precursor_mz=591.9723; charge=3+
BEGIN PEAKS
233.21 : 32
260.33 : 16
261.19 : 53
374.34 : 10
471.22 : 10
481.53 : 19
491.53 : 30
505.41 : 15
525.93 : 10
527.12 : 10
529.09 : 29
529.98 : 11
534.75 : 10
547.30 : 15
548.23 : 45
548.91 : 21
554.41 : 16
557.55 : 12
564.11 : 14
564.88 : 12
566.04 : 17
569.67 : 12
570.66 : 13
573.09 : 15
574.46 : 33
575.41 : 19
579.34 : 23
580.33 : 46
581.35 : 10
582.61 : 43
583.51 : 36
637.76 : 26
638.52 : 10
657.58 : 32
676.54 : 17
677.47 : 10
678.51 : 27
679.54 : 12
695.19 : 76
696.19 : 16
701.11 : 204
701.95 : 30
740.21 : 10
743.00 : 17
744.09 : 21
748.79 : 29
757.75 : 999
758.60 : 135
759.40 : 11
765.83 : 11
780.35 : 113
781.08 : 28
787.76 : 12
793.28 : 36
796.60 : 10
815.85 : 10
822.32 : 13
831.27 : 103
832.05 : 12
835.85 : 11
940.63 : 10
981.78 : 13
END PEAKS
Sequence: LFISNLDHGVSTDDIK (99%)
Modifications: none
Intensity explained: 54%
Bond coverage: 5 of 15
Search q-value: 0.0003
Residues whose order the peaks leave open: N5-V10, S11-K16
Fragment assignments:
233.21	a2
261.19	b2
548.91	b10 2+
657.58	y12 2+
678.51	y6
679.54	y6 13C
701.11	y13 2+
757.75	y14 2+ or b14 2+
831.27	y15 2+

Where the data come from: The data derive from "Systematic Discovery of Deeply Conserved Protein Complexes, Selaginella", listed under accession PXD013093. Sample source (organism): Selaginella moellendorffii. Conditions of this sample: run type: fraction series; material: green tissue; extract: native protein extract, size exclusion chromatography; fraction: SEC fraction 06. Proteolysis was carried out with trypsin. The experiment used Orbitrap Fusion Lumos as its mass spectrometer. Expect fragment mass errors of up to 0.5 m/z.